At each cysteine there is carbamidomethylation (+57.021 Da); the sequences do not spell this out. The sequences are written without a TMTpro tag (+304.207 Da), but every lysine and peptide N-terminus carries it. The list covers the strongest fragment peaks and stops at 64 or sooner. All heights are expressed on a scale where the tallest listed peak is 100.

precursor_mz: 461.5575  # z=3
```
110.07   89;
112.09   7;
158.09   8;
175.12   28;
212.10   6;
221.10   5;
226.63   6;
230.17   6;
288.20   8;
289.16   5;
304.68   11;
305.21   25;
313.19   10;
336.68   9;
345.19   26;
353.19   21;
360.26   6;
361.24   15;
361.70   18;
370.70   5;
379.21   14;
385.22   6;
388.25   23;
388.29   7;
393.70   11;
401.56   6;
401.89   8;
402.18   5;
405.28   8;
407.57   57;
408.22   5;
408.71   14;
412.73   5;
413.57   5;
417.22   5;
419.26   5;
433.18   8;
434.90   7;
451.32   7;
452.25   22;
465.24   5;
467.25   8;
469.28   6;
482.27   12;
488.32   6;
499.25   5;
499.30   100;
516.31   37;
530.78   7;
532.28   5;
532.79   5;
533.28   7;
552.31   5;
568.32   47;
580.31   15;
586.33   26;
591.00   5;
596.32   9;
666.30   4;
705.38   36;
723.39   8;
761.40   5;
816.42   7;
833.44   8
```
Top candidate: M[Oxidation]QHS[Phospho]PNLR
Match confidence: 99%
Mods: oxidation on M1 and phosphorylation on S4 | Calculated mass: 1381.6498 Da | Precursor error: +0.6 ppm | Explained intensity: 55% | Cleavages seen: 6 of 7 | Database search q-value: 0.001 | Source protein: Nebulette (NEBL, O76041) | Position in protein: 950-957 | Cleavage: one end was not made by the enzyme | Order taken from the database: P5-N6
Annotation: immonium H at 110.07 | immonium R-17 at 112.09 | y1-17 at 158.09 | y1 at 175.12 | internal PN at 212.10 | y2 at 288.20 | intact tag at 305.21 | y6-98^2+ at 353.19 | y3-17 at 385.22 | b4-98^2+ at 393.70 | y6^2+ at 402.18 | y7-98^2+ at 417.22 | b1 at 452.25 | y4-17 at 482.27 | y4 at 499.30 | b2-64 at 516.31 | a2 at 552.31 | y5-98 at 568.32 | b2 at 580.31 | y5 at 666.30 | y6-98 at 705.38 | y7-98 at 833.44

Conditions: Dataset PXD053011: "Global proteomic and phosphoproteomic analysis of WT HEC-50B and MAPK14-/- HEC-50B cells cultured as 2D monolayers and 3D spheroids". The biological material was derived from Homo sapiens. The sample: strain: HEC-50B; material: cells; time: 12 days culture; extract: phosphopeptides (Fe-NTA enrichment); mixed conditions: wild type and MAPK14 knockout, 2D monolayer and 3D spheroid; fraction: 1. Proteins were digested with trypsin. Mass spectrometer: Orbitrap Exploris 480. Fragmentation method: HCD.